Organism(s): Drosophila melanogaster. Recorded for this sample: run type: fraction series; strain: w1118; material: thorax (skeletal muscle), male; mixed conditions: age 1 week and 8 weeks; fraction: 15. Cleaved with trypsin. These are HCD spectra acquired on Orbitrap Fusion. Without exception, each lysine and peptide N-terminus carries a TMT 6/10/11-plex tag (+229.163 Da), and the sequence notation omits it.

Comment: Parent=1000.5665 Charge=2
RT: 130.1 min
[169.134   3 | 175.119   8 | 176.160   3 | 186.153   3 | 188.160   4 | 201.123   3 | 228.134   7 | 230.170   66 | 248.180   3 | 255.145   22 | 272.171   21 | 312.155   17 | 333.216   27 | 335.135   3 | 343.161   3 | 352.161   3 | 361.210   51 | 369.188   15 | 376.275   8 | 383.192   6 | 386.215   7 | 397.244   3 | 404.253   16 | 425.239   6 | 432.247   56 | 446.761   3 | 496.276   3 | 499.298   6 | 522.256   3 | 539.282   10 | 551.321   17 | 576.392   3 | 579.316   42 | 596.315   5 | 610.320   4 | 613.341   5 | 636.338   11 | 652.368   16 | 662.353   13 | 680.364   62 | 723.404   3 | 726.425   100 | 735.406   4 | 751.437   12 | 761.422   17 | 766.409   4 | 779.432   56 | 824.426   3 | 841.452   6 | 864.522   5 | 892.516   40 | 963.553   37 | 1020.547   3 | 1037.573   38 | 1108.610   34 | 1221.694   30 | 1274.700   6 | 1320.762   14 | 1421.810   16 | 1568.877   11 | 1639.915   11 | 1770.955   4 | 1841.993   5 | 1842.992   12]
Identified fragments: 175.119 -> y(1); 272.171 -> y(2); 386.215 -> y(3); 499.298 -> y(4); 613.341 -> y(5); 726.425 -> y(6); 841.452 -> y(7); 1037.573 -> y(9); 1108.610 -> y(10); 1221.694 -> y(11); 1320.762 -> y(12); 1421.810 -> y(13); 1568.877 -> y(14); 1639.915 -> y(15); 361.210 -> b(1); 432.247 -> b(2); 579.316 -> b(3); 680.364 -> b(4); 779.432 -> b(5); 892.516 -> b(6); 963.553 -> b(7); 1274.700 -> b(10); 255.145 -> y(2)-NH3; 369.188 -> y(3)-NH3; 596.315 -> y(5)-NH3; 824.426 -> y(7)-NH3; 1020.547 -> y(9)-NH3; 652.368 -> y(12)-NH3²⁺; 662.353 -> b(4)-H2O; 761.422 -> b(5)-H2O; 333.216 -> a(1); 404.253 -> a(2); 551.321 -> a(3); 751.437 -> a(5); 864.522 -> a(6); 201.123 -> TV internal; 228.134 -> LN internal; 312.155 -> PVD internal; 343.161 -> DLN internal; 383.192 -> APVD internal; 425.239 -> PVDL internal; 539.282 -> PVDLN internal; 230.170 -> intact tag
Matches: {"MAFTVIAPVDLNLNPR": 0.99}
Modifications: only the fixed ones
Elemental formula: C88[13C]4H151N22[15N]O24S
Theoretical neutral mass: 1999.1128 Da
Precursor error: +2.8 ppm
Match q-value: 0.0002
From protein: LD44267p (Dmel\CG1105, Q9VI53)
Position in protein: 144-159
Protein's organism: Drosophila melanogaster
Neutral mass: 1999.118 Da